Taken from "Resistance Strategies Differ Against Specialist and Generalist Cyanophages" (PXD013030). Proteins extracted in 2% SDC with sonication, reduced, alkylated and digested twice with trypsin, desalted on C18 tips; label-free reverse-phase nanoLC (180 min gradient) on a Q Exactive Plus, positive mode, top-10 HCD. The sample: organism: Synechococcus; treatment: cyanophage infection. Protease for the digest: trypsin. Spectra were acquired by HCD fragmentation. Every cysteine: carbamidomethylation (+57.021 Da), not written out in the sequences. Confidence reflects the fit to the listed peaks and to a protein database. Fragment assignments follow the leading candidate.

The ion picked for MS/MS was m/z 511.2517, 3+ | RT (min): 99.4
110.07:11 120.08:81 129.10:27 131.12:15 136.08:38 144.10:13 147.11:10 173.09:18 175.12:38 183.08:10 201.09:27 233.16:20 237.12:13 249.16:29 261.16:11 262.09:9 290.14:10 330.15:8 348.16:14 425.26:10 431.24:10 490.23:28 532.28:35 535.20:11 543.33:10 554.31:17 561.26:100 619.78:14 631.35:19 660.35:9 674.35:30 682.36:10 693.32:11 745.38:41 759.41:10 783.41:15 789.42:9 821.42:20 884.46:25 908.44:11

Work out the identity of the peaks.
m/z 175.12: y1
m/z 884.46: y7
m/z 554.31: y4
m/z 783.41: y6
m/z 535.20: b4
m/z 110.07: H immonium
m/z 682.36: y5
m/z 425.26: y3

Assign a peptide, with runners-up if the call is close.
LCNM[Oxidation]ITTQELHR
How sure: 0.99
Not ruled out: none found

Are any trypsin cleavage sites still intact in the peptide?
No.

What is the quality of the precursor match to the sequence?
Error +3.3 ppm vs. calculated m/z 511.2500.

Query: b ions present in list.
b4.

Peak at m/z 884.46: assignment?
The identity of the m/z 884.46 peak is y7: the last 7 residues (TTQELHR), charge 1+.